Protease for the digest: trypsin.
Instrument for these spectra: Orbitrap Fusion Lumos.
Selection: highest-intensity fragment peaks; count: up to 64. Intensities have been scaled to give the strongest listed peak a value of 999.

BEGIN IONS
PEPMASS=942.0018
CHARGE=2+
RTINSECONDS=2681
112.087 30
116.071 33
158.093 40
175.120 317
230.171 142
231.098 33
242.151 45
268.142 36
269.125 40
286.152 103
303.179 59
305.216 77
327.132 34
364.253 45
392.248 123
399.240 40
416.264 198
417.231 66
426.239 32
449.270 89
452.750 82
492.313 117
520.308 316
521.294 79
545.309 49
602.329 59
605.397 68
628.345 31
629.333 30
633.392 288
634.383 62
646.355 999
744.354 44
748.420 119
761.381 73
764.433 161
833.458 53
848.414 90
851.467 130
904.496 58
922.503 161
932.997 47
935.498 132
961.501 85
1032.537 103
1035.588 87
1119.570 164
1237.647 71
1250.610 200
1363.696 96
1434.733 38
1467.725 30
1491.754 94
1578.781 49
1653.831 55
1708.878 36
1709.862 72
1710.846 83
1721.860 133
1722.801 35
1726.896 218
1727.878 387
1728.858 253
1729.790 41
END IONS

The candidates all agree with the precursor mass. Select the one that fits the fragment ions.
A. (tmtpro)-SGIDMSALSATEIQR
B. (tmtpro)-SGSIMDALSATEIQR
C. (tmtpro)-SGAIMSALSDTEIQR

C fits best.

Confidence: 99%
Peak assignments: 646.355 [y5], 175.120 [y1], 520.308 [b3], 633.392 [b4], 1250.610 [y11], 416.264 [y3], 1119.570 [y10], 922.503 [b7], 764.433 [b5], 851.467 [b6], 392.248 [b1], 492.313 [a3], 286.152 [y2-NH3], 1032.537 [y9], 1363.696 [y12], 1491.754 [y14], 848.414 [y7], 449.270 [b2], 1035.588 [b8], 961.501 [y8], 305.216 [tag ion], 761.381 [y6], 1237.647 [b10], 605.397 [a4], 303.179 [y2], 904.496 [b7-H2O], 833.458 [b6-H2O], 545.309 [y4], 932.997 [p-H2O²⁺], 364.253 [a1], 242.151 [IQ internal], 744.354 [y6-NH3], 158.093 [y1-NH3], 399.240 [y3-NH3], 1434.733 [y13], 1708.878 [b14], 231.098 [TE internal], 628.345 [y5-H2O], 629.333 [y5-NH3], 112.087 [imm. R-NH3]